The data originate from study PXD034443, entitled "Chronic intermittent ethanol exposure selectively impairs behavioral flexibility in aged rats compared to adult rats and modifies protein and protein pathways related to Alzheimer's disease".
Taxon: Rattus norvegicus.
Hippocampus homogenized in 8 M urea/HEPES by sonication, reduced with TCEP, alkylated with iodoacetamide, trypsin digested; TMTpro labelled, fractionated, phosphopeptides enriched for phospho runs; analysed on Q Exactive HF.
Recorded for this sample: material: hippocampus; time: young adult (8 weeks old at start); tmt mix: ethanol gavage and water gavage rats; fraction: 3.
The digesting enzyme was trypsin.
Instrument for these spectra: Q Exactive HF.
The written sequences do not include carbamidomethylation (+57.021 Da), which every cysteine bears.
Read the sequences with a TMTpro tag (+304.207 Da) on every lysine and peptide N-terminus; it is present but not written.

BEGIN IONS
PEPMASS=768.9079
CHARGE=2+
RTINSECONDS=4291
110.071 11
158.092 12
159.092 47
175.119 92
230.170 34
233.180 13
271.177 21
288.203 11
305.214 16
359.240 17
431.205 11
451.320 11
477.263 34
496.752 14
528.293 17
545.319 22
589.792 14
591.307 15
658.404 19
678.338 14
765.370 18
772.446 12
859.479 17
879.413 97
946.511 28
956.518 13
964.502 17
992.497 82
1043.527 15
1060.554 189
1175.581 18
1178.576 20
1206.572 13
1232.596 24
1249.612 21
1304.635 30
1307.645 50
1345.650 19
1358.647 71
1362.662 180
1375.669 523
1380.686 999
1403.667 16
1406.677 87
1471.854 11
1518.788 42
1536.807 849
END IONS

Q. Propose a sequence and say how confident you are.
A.
- GN(+0.98)NSSNIWALR, 0.99

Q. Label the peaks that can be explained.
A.
- 158.09: y(1)-NH3
- 159.09: W immonium
- 175.12: y(1)
- 271.18: y(2)-NH3
- 288.20: y(2)
- 305.21: cleaved tag
- 359.24: y(3)
- 477.26: b(2)
- 528.29: y(4)-NH3
- 545.32: y(4)
- 591.31: b(3)
- 658.40: y(5)
- 678.34: b(4)
- 765.37: b(5)
- 772.45: y(6)
- 859.48: y(7)
- 879.41: b(6)
- 946.51: y(8)
- 964.50: a(7)
- 992.50: b(7)
- 1043.53: y(9)-NH3
- 1060.55: y(9)
- 1175.58: y(10)
- 1178.58: b(8)
- 1232.60: b(9)-NH3
- 1249.61: b(9)
- 1536.81: precursor